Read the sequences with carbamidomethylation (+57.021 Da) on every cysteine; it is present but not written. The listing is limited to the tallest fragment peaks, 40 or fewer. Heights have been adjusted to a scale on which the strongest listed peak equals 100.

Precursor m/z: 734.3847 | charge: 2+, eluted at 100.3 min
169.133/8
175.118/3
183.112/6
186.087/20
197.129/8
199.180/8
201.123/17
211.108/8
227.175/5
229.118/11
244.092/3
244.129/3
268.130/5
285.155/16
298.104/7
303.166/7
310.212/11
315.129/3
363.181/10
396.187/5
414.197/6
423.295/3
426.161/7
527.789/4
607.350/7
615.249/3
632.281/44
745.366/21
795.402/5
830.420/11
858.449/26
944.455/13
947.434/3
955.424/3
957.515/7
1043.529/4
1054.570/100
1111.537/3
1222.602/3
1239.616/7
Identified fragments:
1054.570: y10
632.281: y6
858.449: y8
745.366: y7
186.087: int(GQ)
201.123: a2
285.155: int(VGQ)
229.118: b2
310.212: int(PVI)
363.181: y3
197.129: int(PV)
211.108: b2-H2O
199.180: int(II-CO)
169.133: int(PV-CO)
957.515: y9
414.197: b4
396.187: b4-H2O
227.175: int(II)
268.130: b3-H2O
527.789: y10++
423.295: int(PVII)
615.249: y6-NH3
175.118: y1
Sequence: EVGQPVIIPGDMGR
ID confidence: confident, 99%
Modifications: none
Molecular formula: C63H106N18O20S
Theoretical neutral mass: 1466.7551 Da
Intensity explained: 79%
Bonds covered: 8 of 13
Protein: tRNA-splicing ligase RtcB (rtcB, O66450)
Position in protein: 371-384
Neutral mass: 1466.755 Da

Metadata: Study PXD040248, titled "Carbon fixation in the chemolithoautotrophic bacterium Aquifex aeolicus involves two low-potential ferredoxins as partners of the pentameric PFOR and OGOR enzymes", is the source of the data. Material from Aquifex aeolicus was analysed. Sample details: strain: VF5; material: cells; medium: SME mineral medium with thiosulfate under H2/CO2; time: late exponential phase; extract: total protein extract (5% SDS), S-Trap digestion. Proteolysis: trypsin. Peptides were fragmented with HCD and the spectra were recorded on Q Exactive.